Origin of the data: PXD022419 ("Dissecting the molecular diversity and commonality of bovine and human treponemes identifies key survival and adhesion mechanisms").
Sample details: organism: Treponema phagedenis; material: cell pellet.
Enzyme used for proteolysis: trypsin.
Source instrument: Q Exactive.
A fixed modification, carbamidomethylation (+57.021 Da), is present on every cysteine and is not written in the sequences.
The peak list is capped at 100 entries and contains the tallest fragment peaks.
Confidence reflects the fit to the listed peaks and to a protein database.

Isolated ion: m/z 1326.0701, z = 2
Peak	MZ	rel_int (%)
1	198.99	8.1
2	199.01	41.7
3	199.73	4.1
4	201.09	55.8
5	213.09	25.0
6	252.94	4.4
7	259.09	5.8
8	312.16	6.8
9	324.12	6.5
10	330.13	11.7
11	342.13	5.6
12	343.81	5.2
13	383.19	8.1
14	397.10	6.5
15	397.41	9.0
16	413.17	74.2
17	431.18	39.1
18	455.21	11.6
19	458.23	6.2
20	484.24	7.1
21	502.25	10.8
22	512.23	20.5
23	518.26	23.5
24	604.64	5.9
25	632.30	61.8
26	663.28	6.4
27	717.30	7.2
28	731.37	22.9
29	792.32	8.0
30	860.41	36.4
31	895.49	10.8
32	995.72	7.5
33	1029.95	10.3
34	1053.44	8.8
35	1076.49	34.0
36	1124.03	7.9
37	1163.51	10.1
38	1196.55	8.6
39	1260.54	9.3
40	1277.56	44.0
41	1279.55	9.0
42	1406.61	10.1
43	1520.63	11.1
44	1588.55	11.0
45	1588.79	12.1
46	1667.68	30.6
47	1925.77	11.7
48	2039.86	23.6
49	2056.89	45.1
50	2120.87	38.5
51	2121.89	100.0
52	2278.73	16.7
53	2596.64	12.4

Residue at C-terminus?
Lysine [K].

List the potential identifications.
{"AEETVPVEEM[+15.9949]NENSSEEVNGNAEK": "99%"}

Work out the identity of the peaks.
518.26 (y5) | 632.30 (y6 +N) | 731.37 (y7 +V) | 860.41 (y8 +E) | 1076.49 (y10 +SE) | 1163.51 (y11 +S) | 1277.56 (y12 +N) | 1406.61 (y13 +E) | 1520.63 (y14 +N) | 1667.68 (y15 +M[+15.9949]) | 1925.77 (y17 +EE) | 2121.89 (y19 +PV) | 201.09 (b2 +AE) | 330.13 (b3 +E) | 431.18 (b4 +T) | 1260.54 (y12-17) | 413.17 (b4-18) | 512.23 (b5-18) | 259.09 (internal EE) | 455.21 (internal PVEE)

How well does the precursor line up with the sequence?
Since the calculated m/z is 1326.0667, the error works out to +2.6 ppm.

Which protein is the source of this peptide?
Treponemal membrane protein A (tmpA, P29721, Treponema phagedenis), residues 308 to 331 (not unique: other genes encoding it, 1).

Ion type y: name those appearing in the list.
y5, y6, y7, y8, y10, y11, y12, y13, y14, y15, y17 and y19.